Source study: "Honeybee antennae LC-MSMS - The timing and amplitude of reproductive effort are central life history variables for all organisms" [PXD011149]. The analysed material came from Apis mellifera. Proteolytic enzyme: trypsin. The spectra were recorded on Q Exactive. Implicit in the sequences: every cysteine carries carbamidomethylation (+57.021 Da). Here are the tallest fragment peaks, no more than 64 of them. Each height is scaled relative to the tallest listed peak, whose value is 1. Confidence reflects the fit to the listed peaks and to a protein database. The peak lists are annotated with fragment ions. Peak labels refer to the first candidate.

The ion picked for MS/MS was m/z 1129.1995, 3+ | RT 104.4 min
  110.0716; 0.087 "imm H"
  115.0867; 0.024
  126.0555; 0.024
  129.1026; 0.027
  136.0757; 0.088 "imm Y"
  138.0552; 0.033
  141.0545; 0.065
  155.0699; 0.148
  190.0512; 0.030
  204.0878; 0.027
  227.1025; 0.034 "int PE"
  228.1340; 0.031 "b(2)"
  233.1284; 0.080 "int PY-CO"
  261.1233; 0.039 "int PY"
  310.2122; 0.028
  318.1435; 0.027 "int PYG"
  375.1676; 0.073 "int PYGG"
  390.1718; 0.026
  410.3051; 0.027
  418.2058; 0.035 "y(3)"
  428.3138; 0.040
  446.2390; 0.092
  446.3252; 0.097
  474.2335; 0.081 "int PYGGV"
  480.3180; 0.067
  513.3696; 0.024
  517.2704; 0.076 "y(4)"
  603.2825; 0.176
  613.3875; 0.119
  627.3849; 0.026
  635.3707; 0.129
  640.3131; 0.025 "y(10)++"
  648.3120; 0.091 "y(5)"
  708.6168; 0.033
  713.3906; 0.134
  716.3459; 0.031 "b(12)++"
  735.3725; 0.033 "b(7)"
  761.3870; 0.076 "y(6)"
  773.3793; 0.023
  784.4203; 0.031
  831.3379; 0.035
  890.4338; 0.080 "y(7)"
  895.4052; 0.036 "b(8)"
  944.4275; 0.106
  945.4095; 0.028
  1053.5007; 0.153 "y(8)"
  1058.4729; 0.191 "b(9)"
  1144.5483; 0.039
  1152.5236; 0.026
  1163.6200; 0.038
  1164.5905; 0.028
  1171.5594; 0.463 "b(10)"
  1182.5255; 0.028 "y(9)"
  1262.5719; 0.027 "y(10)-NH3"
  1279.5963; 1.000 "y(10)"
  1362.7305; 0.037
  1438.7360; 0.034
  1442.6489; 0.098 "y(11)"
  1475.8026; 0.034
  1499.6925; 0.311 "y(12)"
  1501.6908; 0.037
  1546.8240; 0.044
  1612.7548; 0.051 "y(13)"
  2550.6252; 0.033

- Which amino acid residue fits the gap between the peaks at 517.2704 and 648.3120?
  The separation is 131.0416, consistent with methionine (M) at residue mass 131.0405.

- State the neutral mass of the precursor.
  3384.577 Da, which is the difference m/z − 1.00728 multiplied by 3.

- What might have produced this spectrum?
  1) VQPSHSVCYIPYGGVEIGYPEYEIMVQRD [secure, 99%]